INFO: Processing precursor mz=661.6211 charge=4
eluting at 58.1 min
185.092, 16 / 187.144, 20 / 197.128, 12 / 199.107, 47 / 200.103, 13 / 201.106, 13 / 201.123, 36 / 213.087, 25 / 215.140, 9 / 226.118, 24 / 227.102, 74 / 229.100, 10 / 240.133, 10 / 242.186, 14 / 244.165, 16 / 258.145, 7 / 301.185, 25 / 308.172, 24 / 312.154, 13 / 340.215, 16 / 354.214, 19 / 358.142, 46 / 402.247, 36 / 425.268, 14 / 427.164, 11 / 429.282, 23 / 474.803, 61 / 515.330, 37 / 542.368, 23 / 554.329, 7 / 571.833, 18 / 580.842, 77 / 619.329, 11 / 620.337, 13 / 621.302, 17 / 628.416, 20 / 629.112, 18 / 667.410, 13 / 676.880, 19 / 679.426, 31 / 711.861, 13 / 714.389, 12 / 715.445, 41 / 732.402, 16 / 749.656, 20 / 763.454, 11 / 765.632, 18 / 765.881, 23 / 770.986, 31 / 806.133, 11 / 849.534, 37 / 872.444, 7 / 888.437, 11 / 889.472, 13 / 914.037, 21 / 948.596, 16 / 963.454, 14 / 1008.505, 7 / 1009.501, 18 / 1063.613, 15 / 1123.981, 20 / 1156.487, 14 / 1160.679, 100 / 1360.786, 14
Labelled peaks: 185.092 internal PD-28 | 199.107 internal PE-28 | 201.106 a2 | 201.123 internal SI | 213.087 internal PD | 226.118 internal PQ | 227.102 internal PE | 229.100 b2 | 242.186 internal IK | 244.165 y2 | 301.185 y3 | 308.172 internal GLH | 312.154 internal PDV | 340.215 y6^2+ | 354.214 internal KPQ | 358.142 b3 | 425.268 y8^2+ | 429.282 y4 | 474.803 y9^2+ | 542.368 y5 | 554.329 internal PQKIS | 571.833 y11-18^2+ | 580.842 y11^2+ | 667.410 internal PQKISI | 679.426 y6 | 849.534 y8 | 889.472 b16-17^2+ | 914.037 y17^2+ | 948.596 y9 | 1063.613 y10 | 1160.679 y11 | 1360.786 y13
Matches:
1) MPEMSIKPQKISIPDVGLHLKGPK, probability 99%
Mods: none
Precursor mass error: -3.7 ppm
Explained intensity: 63%
Bond coverage: 13 of 23
Protein: Neuroblast differentiation-associated protein AHNAK (AHNAK, Q09666)
Protein positions: 1441-1464
Protein's organism: Homo sapiens

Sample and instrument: Material from Homo sapiens was analysed. Sample conditions: clinical group: rheumatoid arthritis; material: CD14+ monocytes; method: LC-MS/MS Q Exactive. Enzymatic digestion was performed using trypsin. Fragmented using HCD.